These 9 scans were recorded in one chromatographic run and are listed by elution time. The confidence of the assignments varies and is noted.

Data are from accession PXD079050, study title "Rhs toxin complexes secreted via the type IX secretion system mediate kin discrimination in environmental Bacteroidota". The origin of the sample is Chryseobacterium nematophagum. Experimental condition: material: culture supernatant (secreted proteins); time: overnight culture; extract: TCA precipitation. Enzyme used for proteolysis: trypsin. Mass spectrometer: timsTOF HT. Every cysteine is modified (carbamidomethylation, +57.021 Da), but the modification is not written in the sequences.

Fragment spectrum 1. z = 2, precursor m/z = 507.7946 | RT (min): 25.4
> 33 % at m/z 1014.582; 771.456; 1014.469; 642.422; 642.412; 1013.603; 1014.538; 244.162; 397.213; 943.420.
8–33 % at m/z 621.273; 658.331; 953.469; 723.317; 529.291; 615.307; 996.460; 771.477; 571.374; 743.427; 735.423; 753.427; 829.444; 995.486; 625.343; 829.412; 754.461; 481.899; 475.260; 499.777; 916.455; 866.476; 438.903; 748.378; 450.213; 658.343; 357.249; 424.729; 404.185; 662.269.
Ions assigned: {"y2 +PK": 244.162, "y3 +L": 357.249, "y5 +TI": 571.374, "y6 +A": 642.422, "y7 +E": 771.456, "b6": 658.343, "b7-H2O": 753.427, "prec": 1014.582}
Potential peptides:
  DKEATILPK: high, 98%
Chemical formula: C45H79N11O15; Precursor error: -1.0 ppm

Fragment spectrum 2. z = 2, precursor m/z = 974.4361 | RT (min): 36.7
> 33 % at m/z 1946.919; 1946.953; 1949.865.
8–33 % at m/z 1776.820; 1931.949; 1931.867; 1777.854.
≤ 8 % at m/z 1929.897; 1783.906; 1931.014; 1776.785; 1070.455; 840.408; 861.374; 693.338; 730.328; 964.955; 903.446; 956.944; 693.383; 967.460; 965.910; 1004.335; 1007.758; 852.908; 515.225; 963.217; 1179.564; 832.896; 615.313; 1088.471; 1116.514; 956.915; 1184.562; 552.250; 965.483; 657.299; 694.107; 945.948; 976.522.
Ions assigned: {"y6": 693.338, "y7 +F": 840.408, "y9 +DD": 1070.455, "b5": 515.225, "b8-NH3": 861.374, "prec-NH3(2+)": 965.910}
Potential peptides:
  GTNNQSYIDDFEQTTSK: fairly high, 90%
Chemical formula: C81H122N22O34; Precursor error: +4.2 ppm

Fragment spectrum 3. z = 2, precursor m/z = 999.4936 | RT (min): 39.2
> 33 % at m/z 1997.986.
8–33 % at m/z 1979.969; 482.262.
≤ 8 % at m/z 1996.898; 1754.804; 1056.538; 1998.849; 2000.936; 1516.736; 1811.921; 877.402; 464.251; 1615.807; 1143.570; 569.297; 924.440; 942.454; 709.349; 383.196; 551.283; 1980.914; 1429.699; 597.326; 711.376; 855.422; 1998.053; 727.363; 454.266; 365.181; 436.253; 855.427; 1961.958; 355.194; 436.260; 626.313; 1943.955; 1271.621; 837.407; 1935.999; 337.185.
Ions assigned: {"y5": 597.326, "y9": 1056.538, "y10 +S": 1143.570, "y11 +Q": 1271.621, "y13 +GT": 1429.699, "y14 +S": 1516.736, "y15 +V": 1615.807, "y17 +PV": 1811.921, "b4": 383.196, "b5 +V": 482.262, "b6 +S": 569.297, "b7 +G": 626.313, "b8 +T": 727.363, "b9 +Q": 855.422, "b10 +S": 942.454, "b4-H2O": 365.181, "b5-H2O": 464.251, "b6-H2O": 551.283, "b8-H2O": 709.349, "b9-H2O": 837.407, "b10-H2O": 924.440, "a5": 454.266, "prec": 1997.986}
Potential peptides:
  EGPVVSGTQSPFTNYSVTK: high, 99%
Chemical formula: C88H136N22O31; Precursor error: -0.8 ppm

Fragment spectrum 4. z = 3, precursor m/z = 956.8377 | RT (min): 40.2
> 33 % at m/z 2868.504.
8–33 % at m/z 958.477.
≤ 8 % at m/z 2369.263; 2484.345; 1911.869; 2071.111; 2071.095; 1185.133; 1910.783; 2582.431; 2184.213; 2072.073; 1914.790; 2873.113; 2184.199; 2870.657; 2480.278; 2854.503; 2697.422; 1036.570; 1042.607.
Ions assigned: {"y9": 1042.607, "y19": 2071.095, "y20 +I": 2184.199, "y24": 2582.431, "y25 +D": 2697.422, "b24": 2480.278, "prec": 2868.504}
Potential peptides:
  GNDVIDAIANTEKGANDKPKTDIVLEK: low, 60%

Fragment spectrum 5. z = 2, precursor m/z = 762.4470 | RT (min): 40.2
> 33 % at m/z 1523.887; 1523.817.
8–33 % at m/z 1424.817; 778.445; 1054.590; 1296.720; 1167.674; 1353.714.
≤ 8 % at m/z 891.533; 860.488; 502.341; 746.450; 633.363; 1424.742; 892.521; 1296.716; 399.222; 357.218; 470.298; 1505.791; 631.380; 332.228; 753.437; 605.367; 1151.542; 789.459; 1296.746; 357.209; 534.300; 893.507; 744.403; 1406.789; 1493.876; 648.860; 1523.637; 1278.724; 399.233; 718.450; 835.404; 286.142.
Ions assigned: {"y3 +GKK": 332.228, "y5 +GL": 502.341, "y6 +E": 631.380, "y7 +F": 778.445, "y8 +I": 891.533, "y9 +Y": 1054.590, "y10 +L": 1167.674, "y11 +E": 1296.720, "y11(2+)": 648.860, "y12 +K": 1424.817, "b3 +VKE": 357.209, "b4 +L": 470.298, "b5 +Y": 633.363, "b6 +I": 746.450, "b7 +F": 893.507, "y11-H2O": 1278.724, "y12-H2O": 1406.789, "a5": 605.367, "a6": 718.450, "prec-H2O(2+)": 753.437, "prec": 1523.887}
Potential peptides:
  VKELYIFEGLGKK: high, 99%
Chemical formula: C73H118N16O19; Precursor error: +2.3 ppm

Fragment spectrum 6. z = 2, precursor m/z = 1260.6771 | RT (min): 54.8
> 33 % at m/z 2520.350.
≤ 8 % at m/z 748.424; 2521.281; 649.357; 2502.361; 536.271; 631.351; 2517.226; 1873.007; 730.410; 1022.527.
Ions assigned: {"b5": 536.271, "b6 +L": 649.357, "b7 +V": 748.424, "b6-H2O": 631.351, "b7-H2O": 730.410, "prec": 2520.350}
Potential peptides:
  SYIATLVGTDPNTDISLLKIEEK: low, 60%

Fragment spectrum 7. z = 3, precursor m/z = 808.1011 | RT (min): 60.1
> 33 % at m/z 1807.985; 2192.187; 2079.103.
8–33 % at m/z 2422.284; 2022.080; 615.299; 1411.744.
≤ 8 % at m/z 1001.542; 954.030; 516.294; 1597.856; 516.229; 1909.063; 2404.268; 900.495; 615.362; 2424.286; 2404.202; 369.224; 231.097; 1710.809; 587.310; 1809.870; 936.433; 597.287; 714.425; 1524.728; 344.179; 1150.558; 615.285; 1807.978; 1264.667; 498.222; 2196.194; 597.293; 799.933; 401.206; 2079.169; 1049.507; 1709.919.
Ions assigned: {"y12": 1264.667, "y13 +F": 1411.744, "y15 +SV": 1597.856, "y17 +PL": 1807.978, "y18(2+) +V": 954.030, "y19 +D": 2022.080, "y20 +G": 2079.103, "y21 +I": 2192.187, "b2 +TE": 231.097, "b3 +I": 344.179, "b4 +G": 401.206, "b5 +D": 516.229, "b6 +V": 615.299, "b5-H2O": 498.222, "b6-H2O": 597.287, "prec": 2422.284}
Potential peptides:
  TEIGDVPLSVFGAHNLLNLEGAR: fairly high, 90%
Chemical formula: C107H172N30O34; Precursor error: +6.7 ppm

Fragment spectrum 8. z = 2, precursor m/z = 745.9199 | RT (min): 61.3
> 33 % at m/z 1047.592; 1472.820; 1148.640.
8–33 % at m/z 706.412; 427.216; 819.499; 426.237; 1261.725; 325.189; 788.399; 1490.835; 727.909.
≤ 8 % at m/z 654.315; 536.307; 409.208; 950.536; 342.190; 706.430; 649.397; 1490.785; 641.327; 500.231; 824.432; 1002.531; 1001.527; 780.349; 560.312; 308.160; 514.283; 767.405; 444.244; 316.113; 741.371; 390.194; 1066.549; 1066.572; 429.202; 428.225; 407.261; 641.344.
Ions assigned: {"y3 +FLK": 407.261, "y4 +E": 536.307, "y5 +L": 649.397, "y6 +G": 706.412, "y7 +L": 819.499, "y8 +M": 950.536, "y9 +P": 1047.592, "y10 +T": 1148.640, "y11 +I": 1261.725, "b4": 444.244, "b3-H2O": 325.189, "b4-H2O": 426.237, "b4-NH3": 427.216, "b7-H2O": 767.405, "b8-H2O": 824.432, "b10-H2O": 1066.549, "prec": 1490.835}
Potential peptides:
  QTITPMLGLEFLK: high, 99%
Chemical formula: C69H115N15O19S; Precursor error: +2.6 ppm

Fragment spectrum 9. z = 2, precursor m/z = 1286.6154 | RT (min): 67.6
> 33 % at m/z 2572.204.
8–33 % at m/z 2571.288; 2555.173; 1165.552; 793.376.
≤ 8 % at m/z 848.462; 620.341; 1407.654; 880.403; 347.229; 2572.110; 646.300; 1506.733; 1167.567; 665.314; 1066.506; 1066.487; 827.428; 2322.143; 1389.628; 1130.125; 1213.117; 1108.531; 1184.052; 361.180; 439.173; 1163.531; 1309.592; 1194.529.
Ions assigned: {"y3 +VTK": 347.229, "y5 +CI": 620.341, "y7 +ID": 848.462, "y9 +EM": 1108.531, "y10 +G": 1165.552, "y13 +QNV": 1506.733, "b6": 665.314, "b7 +Q": 793.376, "b8 +S": 880.403, "b9 +W": 1066.487, "b10 +Q": 1194.529, "b12 +NV": 1407.654, "y18-H2O(2+)": 1066.506, "b12-H2O": 1389.628, "prec": 2572.204}
Potential peptides:
  FTSSEIQSWQNVGEMIDCIVTK: fairly high, 90%
Chemical formula: C111H174N28O38S2; Precursor error: +6.9 ppm